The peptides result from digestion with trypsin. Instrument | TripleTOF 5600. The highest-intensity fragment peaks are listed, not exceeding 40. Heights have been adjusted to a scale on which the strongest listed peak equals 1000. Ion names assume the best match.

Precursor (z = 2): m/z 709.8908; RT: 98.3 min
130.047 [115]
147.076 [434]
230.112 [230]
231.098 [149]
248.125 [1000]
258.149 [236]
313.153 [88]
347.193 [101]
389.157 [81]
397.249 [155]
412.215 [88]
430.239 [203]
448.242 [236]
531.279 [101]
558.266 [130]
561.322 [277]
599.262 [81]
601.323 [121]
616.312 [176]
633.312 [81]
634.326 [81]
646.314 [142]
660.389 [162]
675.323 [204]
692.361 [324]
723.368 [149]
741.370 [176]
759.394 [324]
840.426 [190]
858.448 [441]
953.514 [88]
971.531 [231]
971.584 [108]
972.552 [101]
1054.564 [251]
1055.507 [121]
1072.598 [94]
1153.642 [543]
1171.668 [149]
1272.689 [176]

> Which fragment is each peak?
y1 (147.076), y2-H2O (230.112), y2-NH3 (231.098), y2 (248.125), b3 (258.149), y3 (347.193), b5-H2O (412.215), y4 (448.242), b6 (531.279), y5 (561.322), b7 (646.314), y6 (660.389), b8-H2O (741.370), b8 (759.394), b9 (858.448), b10-H2O (953.514), b10 (971.531), b11-H2O (1054.564), b11 (1072.598), b12-H2O (1153.642), b12 (1171.668), b13 (1272.689)

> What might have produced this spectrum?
{"TGVTATDLVLTVTQ": "99%"}

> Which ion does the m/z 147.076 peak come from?
m/z 147.076 is labelled y1, which refers to the last residue (Q), charge 1+.

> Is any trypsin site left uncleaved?
None present.